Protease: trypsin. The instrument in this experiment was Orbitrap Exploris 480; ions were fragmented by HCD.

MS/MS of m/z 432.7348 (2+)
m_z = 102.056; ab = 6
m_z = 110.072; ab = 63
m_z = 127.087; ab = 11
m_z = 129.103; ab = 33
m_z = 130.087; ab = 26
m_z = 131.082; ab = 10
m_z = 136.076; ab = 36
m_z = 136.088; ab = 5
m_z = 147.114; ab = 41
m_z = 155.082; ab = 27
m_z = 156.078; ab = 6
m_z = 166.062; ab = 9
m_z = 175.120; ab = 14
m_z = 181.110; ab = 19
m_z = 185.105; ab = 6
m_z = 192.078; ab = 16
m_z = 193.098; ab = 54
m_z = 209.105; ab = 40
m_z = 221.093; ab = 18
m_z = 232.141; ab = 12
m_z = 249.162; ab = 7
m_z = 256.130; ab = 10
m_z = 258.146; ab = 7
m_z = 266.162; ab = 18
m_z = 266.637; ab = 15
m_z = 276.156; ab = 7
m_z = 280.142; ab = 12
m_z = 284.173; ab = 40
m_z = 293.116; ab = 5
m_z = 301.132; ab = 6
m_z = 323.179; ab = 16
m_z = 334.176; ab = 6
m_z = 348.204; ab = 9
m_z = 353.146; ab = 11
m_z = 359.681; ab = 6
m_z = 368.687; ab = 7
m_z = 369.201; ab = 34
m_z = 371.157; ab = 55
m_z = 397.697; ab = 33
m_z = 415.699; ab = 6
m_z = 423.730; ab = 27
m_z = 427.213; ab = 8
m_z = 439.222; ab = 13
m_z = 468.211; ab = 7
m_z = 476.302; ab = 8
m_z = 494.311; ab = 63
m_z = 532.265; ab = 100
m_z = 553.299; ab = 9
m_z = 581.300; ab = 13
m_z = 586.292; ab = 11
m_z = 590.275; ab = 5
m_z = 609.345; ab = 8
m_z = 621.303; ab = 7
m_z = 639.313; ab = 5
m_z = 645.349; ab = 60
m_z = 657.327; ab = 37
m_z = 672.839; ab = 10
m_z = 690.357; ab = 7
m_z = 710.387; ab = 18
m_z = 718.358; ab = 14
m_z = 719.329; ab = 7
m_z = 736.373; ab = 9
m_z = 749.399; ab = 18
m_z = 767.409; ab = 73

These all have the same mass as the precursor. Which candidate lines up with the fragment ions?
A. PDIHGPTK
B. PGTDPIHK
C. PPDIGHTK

B
Counting the matched b and y ions gives 4 for A, 13 for B and 4 for C.

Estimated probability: 99%
Peaks accounted for:
110.072  Imm-H
127.087  a2
129.103  y1-H2O
130.087  y1-NH3
147.114  y1
155.082  b2
256.130  b3
266.162  y2-H2O
284.173  y2
348.204  int. PIH
353.146  b4-H2O
359.681  b7++
371.157  b4
423.730  precursor-H2O++
468.211  b5
476.302  y4-H2O
494.311  y4
553.299  a6
581.300  b6
609.345  y5
690.357  a7
710.387  y6
718.358  b7
749.399  y7-H2O
767.409  y7